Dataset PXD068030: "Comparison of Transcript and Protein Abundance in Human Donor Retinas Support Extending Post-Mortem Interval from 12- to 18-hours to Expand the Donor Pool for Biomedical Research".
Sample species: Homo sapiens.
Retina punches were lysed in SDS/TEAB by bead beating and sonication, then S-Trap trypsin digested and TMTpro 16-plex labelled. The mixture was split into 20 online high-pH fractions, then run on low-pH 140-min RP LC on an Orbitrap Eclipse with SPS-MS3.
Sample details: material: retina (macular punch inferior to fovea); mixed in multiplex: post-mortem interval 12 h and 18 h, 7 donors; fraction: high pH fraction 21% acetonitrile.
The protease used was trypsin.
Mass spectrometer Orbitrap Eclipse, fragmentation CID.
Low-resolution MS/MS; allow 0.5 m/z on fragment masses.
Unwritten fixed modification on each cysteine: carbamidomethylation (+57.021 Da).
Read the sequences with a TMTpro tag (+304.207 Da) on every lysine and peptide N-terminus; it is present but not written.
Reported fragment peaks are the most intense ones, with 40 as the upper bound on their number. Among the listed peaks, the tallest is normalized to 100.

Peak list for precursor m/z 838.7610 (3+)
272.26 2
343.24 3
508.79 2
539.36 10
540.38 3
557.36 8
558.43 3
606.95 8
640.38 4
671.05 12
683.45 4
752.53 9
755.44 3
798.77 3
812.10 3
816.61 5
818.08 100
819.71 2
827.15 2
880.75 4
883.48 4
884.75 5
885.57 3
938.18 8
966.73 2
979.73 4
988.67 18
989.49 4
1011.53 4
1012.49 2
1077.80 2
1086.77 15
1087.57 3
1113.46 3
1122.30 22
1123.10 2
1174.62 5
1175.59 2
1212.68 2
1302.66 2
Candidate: LHQDWEVQYQQDTPVAPR
Conf.: confident, 99%
Not ruled out: n/a
Monoisotopic mass: 2513.2624 Da
Mass error: -0.5 ppm
Intensity explained: 52%
Cleavages seen: 11 of 17
Source protein: Protein YIF1B (YIF1B, Q5BJH7)
Residues: 132-149
Taxon: Homo sapiens
Measured neutral mass: 2513.261 Da
Specificity: one end was not made by the enzyme
Order not shown by the fragments: L1-Q3, D4-E6, P14-V15, P17-R18
Peak assignments: 272.26 -> y2+; 343.24 -> y3+; 539.36 -> y5+; 540.38 -> y5+ isotope; 557.36 -> b6++; 606.95 -> b7++; 640.38 -> y6+; 671.05 -> b8++; 683.45 -> b3+; 752.53 -> b9++; 755.44 -> y7+; 816.61 -> b10++; 880.75 -> b11++; 883.48 -> y8+; 938.18 -> b12++; 988.67 -> b13++; 1011.53 -> y9+; 1012.49 -> y9+ isotope; 1086.77 -> b15++; 1122.30 -> b16++; 1174.62 -> y10+; 1175.59 -> y10+ isotope; 1212.68 -> b7+; 1302.66 -> y11+